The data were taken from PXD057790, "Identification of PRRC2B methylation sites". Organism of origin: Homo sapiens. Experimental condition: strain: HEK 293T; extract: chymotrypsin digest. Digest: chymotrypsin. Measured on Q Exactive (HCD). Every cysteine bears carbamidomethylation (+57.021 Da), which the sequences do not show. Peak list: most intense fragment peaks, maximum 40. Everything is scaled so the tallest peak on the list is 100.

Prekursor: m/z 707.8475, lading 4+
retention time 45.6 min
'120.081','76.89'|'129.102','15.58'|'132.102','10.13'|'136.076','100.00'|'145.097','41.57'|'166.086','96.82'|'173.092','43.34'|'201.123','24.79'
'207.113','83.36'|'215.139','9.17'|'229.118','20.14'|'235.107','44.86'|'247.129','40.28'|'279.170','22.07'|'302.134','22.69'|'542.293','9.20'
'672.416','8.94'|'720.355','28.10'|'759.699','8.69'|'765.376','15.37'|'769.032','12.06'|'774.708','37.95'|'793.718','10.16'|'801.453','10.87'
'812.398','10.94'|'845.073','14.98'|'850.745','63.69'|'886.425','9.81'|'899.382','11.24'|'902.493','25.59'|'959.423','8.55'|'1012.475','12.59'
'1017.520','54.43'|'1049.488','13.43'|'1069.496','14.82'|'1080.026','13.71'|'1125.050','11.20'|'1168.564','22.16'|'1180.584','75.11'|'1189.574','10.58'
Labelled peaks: 166.086 (y1+), 279.170 (y2+), 173.092 (b2+), 302.134 (b3+), 1080.026 (b19++), 720.355 (b19+++), 774.708 (b20+++), 812.398 (b21+++), 850.745 (b22+++), 145.097 (a2+), 201.123 (LD-CO internal), 229.118 (LD internal), 120.081 (imm(F)), 136.076 (imm(Y))
Match: TAEIEKIQKGDSKKDDEENYLDLF (confidence 0.90)
Modifications: none
Formula: C123H194N30O46
Error: -5.5 ppm
Matched intensity: 52%
Backbone bonds with an ion: 7 of 23